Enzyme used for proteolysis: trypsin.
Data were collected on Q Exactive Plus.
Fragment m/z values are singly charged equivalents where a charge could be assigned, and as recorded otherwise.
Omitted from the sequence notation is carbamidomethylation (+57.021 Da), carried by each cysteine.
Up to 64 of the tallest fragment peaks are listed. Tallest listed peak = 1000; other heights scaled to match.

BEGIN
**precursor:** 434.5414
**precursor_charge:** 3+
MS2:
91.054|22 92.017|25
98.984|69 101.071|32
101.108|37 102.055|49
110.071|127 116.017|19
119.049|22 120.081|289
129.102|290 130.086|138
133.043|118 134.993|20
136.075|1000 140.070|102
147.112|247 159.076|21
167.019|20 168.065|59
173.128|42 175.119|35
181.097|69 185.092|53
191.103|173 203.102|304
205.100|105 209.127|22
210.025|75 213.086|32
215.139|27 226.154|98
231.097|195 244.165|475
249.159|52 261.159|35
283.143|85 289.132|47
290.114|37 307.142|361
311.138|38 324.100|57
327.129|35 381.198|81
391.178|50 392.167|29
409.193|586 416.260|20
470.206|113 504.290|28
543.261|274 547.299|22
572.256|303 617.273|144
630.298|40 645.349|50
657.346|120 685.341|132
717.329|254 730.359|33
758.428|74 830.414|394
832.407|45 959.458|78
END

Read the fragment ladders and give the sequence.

Precursor at m/z 434.5414 and 3+, hence neutral mass 1300.602 Da.

y ladder from the C-terminus, baseline water + proton = 19.018:
y1 147.112: +128.094 = K
y2 307.142: +160.030 = C(+57.02)
y3 470.206: +163.064 = Y
y4 617.273: +147.067 = F
y5 730.359: +113.086 = L/I
Last y ion to MH+: 571.25 = a gap that this step does not resolve

b-ion ladder, read starting at the N-terminus, from a single proton (1.007):
b 409.193: +408.186 = a gap that this step does not resolve
b 572.256: +163.063 = Y
b 685.341: +113.085 = L/I
b 832.407: +147.066 = F
What is left from the last b ion to MH+ less water: 451.19 = a gap that this step does not resolve

Result: [408.186]YLFYCK, incomplete where a mass is shown. L is written for L/I.

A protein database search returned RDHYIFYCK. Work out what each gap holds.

- RDH: calculated 408.187, observed 408.186
Peptide mass: 1300.602 Da (calculated).

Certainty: very strong, 99%
Peak assignments: y(1) at 147.11; y(2) at 307.14; y(3) at 470.21; y(4) at 617.27; y(5) at 730.36; b(3) at 409.19; b(3)++ at 205.10; b(4) at 572.26; b(5) at 685.34; b(6) at 832.41; y(1)-H2O at 129.10; y(1)-NH3 at 130.09; y(2)-H2O at 289.13; y(2)-NH3 at 290.11; b(3)-NH3 at 392.17; a(3) at 381.20; a(5) at 657.35; int. IF at 261.16; int. FY-CO at 283.14; int. FY at 311.14; int. YC at 324.10; imm(K) at 101.11; imm(H) at 110.07; imm(F) at 120.08; imm(C(cam)) at 133.04; imm(Y) at 136.08